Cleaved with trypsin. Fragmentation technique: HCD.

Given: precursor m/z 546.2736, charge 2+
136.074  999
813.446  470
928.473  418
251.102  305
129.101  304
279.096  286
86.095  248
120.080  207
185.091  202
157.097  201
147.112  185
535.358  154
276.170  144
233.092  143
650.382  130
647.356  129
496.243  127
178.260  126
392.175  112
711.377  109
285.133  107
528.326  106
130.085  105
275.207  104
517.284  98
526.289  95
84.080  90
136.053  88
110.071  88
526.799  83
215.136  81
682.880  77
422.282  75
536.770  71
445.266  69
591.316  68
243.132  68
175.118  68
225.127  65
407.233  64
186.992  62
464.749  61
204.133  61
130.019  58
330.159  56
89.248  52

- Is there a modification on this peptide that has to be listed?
  The answer is no.

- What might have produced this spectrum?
  YDYDLFKK - confident, 99%

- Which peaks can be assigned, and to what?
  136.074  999 [immonium Y]
813.446  470 [y(6)]
928.473  418 [y(7)]
251.102  305 [a(2)]
129.101  304 [y(1)-H2O]
279.096  286 [b(2)]
86.095  248 [immonium L/I]
120.080  207 [immonium F]
185.091  202 [n/a]
157.097  201 [n/a]
147.112  185 [y(1)]
535.358  154 [y(4)]
276.170  144 [internal FK]
233.092  143 [n/a]
650.382  130 [y(5)]
647.356  129 [n/a]
496.243  127 [n/a]
178.260  126 [n/a]
392.175  112 [n/a]
711.377  109 [n/a]
285.133  107 [n/a]
528.326  106 [n/a]
130.085  105 [y(1)-NH3]
275.207  104 [y(2)]
517.284  98 [n/a]
526.289  95 [n/a]
84.080  90 [immonium K-NH3]
136.053  88 [n/a]
110.071  88 [n/a]
526.799  83 [n/a]
215.136  81 [n/a]
682.880  77 [n/a]
422.282  75 [n/a]
536.770  71 [n/a]
445.266  69 [n/a]
591.316  68 [n/a]
243.132  68 [n/a]
175.118  68 [n/a]
225.127  65 [n/a]
407.233  64 [y(6)++]
186.992  62 [n/a]
464.749  61 [n/a]
204.133  61 [n/a]
130.019  58 [n/a]
330.159  56 [n/a]
89.248  52 [n/a]

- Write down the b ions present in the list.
  b2.

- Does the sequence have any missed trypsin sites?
  Missed sites: 1, after K7.

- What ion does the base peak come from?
  The signal at m/z 136.074 corresponds to immonium Y, namely the immonium ion of tyrosine.

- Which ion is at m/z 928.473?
  m/z 928.473 corresponds to y(7), i.e. the last 7 residues (DYDLFKK), charge 1+.